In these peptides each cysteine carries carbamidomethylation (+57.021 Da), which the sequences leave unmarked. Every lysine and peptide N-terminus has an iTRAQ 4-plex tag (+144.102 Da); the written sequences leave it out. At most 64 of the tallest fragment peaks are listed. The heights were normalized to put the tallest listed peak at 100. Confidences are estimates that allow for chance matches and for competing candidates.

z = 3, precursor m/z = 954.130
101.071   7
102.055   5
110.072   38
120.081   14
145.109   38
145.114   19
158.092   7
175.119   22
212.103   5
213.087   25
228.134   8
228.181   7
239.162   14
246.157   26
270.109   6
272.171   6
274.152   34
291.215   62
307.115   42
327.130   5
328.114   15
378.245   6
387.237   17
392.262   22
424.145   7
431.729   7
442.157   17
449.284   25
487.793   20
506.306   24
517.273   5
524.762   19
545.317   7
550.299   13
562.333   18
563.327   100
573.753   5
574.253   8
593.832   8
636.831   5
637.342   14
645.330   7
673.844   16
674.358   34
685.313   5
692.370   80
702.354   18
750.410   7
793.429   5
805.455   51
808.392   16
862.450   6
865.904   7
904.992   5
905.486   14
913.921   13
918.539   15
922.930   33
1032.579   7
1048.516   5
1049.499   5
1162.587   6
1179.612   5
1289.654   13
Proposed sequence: ELYSRS(ph)GELQGGPDDNLIEGGGTK
Reliability: 95%
Also possible: n/a
Mods: phosphorylation on S6 | Elemental formula: C112[13C]6H191N32[15N]2O46P | Theoretical neutral mass: 2859.3531 Da | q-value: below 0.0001
Peak assignments:
  101.07 imm(Q)
  102.06 imm(E)
  145.11 tag ion
  212.10 GGP internal
  213.09 PD internal
  228.13 NL internal
  246.16 a1
  270.11 GPD internal
  274.15 b1
  291.22 y1
  327.13 GGPD internal
  328.11 PDD internal
  387.24 b2
  392.26 y2
  431.73 b6-H3PO4++
  442.16 PDDN internal
  449.28 y3
  506.31 y4
  524.76 b8-H3PO4++
  545.32 y5-H2O
  550.30 b3
  563.33 y5
  573.75 b8++
  645.33 b10-H3PO4++
  673.84 b11-H3PO4++
  674.36 y6-H2O
  685.31 b10-H2O++
  692.37 y6
  702.35 b12-H3PO4++
  793.43 b5
  805.46 y7
  808.39 b14-H3PO4++
  862.45 b6-H3PO4
  865.90 b15-H3PO4++
  918.54 y8
  922.93 b16-H3PO4++
  1032.58 y9
  1048.52 b8-H3PO4
  1289.65 b10-H3PO4

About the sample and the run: The sample was prepared from Mus musculus. Sample details: material: primary astrocytes; extract: singly phosphorylated peptides; fraction: 2. Enzyme: trypsin. The experiment used Q Exactive as its mass spectrometer.